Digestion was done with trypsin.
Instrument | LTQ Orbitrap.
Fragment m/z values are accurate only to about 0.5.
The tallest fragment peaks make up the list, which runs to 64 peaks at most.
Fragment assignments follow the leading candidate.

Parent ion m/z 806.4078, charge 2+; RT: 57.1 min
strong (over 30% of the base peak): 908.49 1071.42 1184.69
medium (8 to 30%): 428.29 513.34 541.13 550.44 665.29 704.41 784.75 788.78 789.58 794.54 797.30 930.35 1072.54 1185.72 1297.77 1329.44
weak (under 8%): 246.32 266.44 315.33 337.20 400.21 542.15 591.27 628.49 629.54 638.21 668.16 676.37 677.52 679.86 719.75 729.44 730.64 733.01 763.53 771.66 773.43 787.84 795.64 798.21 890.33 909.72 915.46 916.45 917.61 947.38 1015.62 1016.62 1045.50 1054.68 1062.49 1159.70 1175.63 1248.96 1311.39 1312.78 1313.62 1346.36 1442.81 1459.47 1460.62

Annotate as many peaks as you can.
266.44 y2+ | 550.44 y5+ | 665.29 y6+ | 794.54 y7+ | 908.49 y8+ | 1071.42 y9+ | 1184.69 y10+ | 1297.77 y11+ | 729.44 y12++ | 315.33 b3+ | 428.29 b4+ | 541.13 b5+ | 704.41 b6+ | 947.38 b8+ | 1062.49 b9+ | 1054.68 y9-NH3+ | 930.35 b8-NH3+ | 1045.50 b9-NH3+ | 1329.44 b12-NH3+ | 1442.81 b13-NH3+ | 400.21 a4+ | 513.34 a5+ | 676.37 a6+ | 797.30 prec-H2O++ | 542.15 b5+ M+1 | 795.64 y7+ M+1 | 1072.54 y9+ M+1 | 1185.72 y10+ M+1

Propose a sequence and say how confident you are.
GPC[Carbamidomethyl]IIYNEDNGIIK[Label:13C(6)]
Estimated confidence: 99%
Lower-ranked matches: none found

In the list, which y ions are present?
y2, y5, y6, y7, y8, y9, y10, y11 and y12.